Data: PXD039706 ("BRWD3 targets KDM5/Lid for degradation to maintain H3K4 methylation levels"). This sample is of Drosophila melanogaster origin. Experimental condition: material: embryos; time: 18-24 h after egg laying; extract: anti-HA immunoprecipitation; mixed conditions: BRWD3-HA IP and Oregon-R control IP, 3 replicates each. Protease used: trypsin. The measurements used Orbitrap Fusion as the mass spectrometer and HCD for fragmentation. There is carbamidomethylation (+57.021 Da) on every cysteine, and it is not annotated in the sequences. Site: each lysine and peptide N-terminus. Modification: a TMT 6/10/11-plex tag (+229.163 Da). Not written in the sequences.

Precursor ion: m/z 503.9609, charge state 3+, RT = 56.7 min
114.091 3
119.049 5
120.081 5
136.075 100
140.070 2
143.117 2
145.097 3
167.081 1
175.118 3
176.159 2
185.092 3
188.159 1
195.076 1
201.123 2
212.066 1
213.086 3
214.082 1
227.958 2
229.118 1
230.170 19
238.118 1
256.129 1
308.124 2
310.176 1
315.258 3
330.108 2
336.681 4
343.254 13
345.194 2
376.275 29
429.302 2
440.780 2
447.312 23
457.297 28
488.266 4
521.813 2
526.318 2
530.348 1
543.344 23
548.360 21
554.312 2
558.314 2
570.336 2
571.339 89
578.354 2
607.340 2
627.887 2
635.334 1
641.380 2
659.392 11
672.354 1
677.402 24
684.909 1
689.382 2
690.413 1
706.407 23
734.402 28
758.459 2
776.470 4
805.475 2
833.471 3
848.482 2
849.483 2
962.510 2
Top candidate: LNNYVETAK
Estimated probability: 99%
Formula: C62[13C]8H114N14[15N]2O20; Calculated mass: 1508.8604 Da; Precursor mass error: +0.3 ppm; Intensity explained: 84%; Neutral mass: 1508.861 Da; Order taken from the database: none
Peaks accounted for:
mz,ion
136.075,Y immonium
201.123,internal VE-CO
229.118,internal VE
230.170,whole tag
315.258,a1
343.254,b1
376.275,y1
429.302,a2
447.312,y2
457.297,b2
530.348,y3-H2O
543.344,a3
548.360,y3
554.312,b3-NH3
571.339,b3
659.392,y4-H2O
677.402,y4
706.407,a4
734.402,b4
758.459,y5-H2O
776.470,y5
805.475,a5
833.471,b5
962.510,b6